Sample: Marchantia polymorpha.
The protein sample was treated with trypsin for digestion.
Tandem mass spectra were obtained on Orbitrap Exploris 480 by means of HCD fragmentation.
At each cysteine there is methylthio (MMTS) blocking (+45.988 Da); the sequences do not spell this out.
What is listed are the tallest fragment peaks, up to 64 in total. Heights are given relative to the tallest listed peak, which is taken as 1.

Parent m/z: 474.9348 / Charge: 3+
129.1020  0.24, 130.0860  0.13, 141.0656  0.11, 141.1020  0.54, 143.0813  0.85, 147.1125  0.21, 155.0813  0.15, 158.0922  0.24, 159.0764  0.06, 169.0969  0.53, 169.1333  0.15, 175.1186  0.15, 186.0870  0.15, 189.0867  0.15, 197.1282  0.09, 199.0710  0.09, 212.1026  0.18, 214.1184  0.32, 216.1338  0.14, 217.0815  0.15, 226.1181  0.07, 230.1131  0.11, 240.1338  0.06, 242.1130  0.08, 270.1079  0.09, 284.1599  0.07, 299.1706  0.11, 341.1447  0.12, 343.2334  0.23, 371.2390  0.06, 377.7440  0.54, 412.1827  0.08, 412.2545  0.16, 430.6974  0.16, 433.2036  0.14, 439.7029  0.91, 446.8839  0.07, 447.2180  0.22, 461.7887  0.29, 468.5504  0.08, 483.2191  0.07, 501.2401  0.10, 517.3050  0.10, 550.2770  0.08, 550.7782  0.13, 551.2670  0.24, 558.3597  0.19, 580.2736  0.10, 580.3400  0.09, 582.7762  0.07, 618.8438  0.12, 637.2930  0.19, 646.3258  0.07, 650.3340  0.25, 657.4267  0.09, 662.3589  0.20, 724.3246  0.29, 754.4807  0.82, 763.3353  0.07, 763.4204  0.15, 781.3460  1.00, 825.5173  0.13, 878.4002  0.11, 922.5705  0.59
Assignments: y1 +K at 147.1125 | y3 +PV at 343.2334 | y5 +SK at 558.3597 | y6 +V at 657.4267 | y7 +P at 754.4807 | y7 2+ at 377.7440 | y8 +A at 825.5173 | y9 +P at 922.5705 | y9 2+ at 461.7887 | b2 +AA at 143.0813 | b3 +A at 214.1184 | y1-H2O at 129.1020 | y1-NH3 at 130.0860 | y10-H2O 2+ at 517.3050 | b6-H2O at 483.2191 | b7-H2O at 580.2736 | int. AAS-H2O at 212.1026 | int. AAS at 230.1131 | int. PVS at 284.1599 | int. PVSK at 412.2545 | int. PAPVSK at 580.3400
Possible peptides: {"AAAASEPAPVSKPVK": "very strong"}
Elemental formula: C63H107N17O20
Theoretical neutral mass: 1421.7878 Da
Mass error: -3.7 ppm
Bond coverage: 9 of 14
Protein: ADP,ATP carrier protein (AXG93_3491s1200, A0A176VMV4)
Residues: 125-139
Organism: Marchantia polymorpha
Neutral mass: 1421.783 Da
Termini: one end was not made by the enzyme
Residues whose order the peaks leave open: A4-E6, S11-K12, P13-V14